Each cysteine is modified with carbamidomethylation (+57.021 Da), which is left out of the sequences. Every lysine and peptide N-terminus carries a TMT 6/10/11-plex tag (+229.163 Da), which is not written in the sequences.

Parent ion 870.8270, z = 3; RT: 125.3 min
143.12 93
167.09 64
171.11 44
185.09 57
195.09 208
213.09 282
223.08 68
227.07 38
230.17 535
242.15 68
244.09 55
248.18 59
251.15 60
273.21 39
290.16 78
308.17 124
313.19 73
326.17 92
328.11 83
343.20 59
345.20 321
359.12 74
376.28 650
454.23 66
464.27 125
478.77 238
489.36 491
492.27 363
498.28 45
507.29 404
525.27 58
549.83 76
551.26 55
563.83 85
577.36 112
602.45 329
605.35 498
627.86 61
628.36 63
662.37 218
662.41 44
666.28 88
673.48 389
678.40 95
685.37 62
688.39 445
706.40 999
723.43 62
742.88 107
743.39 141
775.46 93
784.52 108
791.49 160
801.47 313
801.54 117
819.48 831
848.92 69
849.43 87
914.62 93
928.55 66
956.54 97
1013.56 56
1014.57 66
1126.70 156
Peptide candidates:
- DFLTLHGLQDDPDLQALLK (99%)
Modifications: only the fixed ones; Precursor error: +4.6 ppm; Matched intensity: 91%; Bonds covered: 17 of 18; Protein match: 1-phosphatidylinositol 4,5-bisphosphate phosphodiesterase delta-1 (Plcd1, Q8R3B1); Species: Mus musculus; Residues whose order the peaks leave open: P12-D13
Peaks accounted for: 376.28: y1, 489.36: y2, 602.45: y3, 673.48: y4, 801.54: y5, 914.62: y6, 1126.70: y8, 345.20: b1, 492.27: b2, 605.35: b3, 706.40: b4, 819.48: b5, 956.54: b6, 478.77: b6^2, 1013.56: b7, 507.29: b7^2, 563.83: b8^2, 627.86: b9^2, 685.37: b10^2, 742.88: b11^2, 848.92: b13^2, 784.52: y5-17, 688.39: b4-18, 801.47: b5-18, 498.28: b7-18^2, 464.27: a2, 577.36: a3, 678.40: a4, 791.49: a5, 928.55: a6, 143.12: int GL-28, 167.09: int HG-28, 171.11: int GL, 185.09: int DP-28, 195.09: int HG, 213.09: int DP, 242.15: int LQ, 244.09: int QD, 251.15: int LH, 308.17: int LHG, 313.19: int LQA, 326.17: int PDL, 328.11: int DDP, 359.12: int QDD, 454.23: int PDLQ, 525.27: int PDLQA, 230.17: whole tag, 628.36: b9^2 M+1, 743.39: b11^2 M+1, 849.43: b13^2 M+1, 1014.57: b7 M+1

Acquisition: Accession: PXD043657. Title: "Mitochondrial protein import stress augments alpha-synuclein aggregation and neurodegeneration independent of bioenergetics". The material is from Mus musculus. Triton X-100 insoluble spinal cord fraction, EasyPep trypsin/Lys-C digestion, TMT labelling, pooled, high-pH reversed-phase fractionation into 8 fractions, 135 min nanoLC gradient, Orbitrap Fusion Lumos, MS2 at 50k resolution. Sample details: material: spinal cord, Triton X-100 insoluble fraction; extract: 0.5% Triton X-100 insoluble fraction. Proteolysis was carried out with trypsin. Instrument of acquisition: Orbitrap Fusion Lumos.